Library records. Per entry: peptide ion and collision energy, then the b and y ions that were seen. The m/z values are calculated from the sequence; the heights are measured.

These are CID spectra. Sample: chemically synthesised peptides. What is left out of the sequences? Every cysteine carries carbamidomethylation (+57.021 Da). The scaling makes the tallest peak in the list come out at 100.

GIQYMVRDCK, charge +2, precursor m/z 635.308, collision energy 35
299.171 10 b3
307.143 50 y2
339.174 1 y5^2
422.170 5 y3
462.235 6 b4
482.239 1 b8^2
486.225 6 y7^2
550.255 37 y8^2
562.255 5 b9^2
578.271 25 y4
593.275 11 b5
677.340 22 y5
692.344 3 b6
808.380 26 y6
848.445 9 b7
963.472 100 b8
971.444 37 y7
1099.502 7 y8
1123.502 9 b9
1212.586 1 y9

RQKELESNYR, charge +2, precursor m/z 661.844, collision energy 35
285.167 15 b2
338.182 9 y2
391.196 2 y6^2
413.262 17 b3
436.235 7 b7^2
455.717 2 y7^2
493.257 7 b8^2
519.764 6 y8^2
539.257 100 y4
542.305 32 b4
574.788 14 b9^2
655.389 13 b5
668.300 4 y5
781.384 33 y6
784.431 68 b6
871.463 3 b7
910.427 23 y7
985.506 6 b8
1038.521 26 y8
1148.569 32 b9
1166.580 46 y9

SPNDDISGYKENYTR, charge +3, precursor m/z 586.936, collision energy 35
175.119 1 y1
185.092 3 b2
220.119 1 y3^2
276.167 1 y2
277.140 1 y4^2
299.135 1 b3
341.661 1 y5^2
405.709 5 y6^2
414.162 3 b4
439.230 2 y3
487.241 2 y7^2
529.189 4 b5
539.246 1 b10^2
553.273 6 y4
559.267 37 y9^2
603.767 1 b11^2
615.809 13 y10^2
642.273 2 b6
660.789 1 b12^2
673.323 14 y11^2
682.315 10 y5
729.305 1 b7
730.836 44 y12^2
742.320 1 b13^2
786.326 1 b8
787.858 100 y13^2
792.844 1 b14^2
810.410 3 y6
836.384 7 y14^2
949.390 1 b9
973.474 1 y7
1030.495 1 y8
1077.485 1 b10
1117.527 1 y9
1206.527 1 b11
1230.611 1 y10
1345.638 1 y11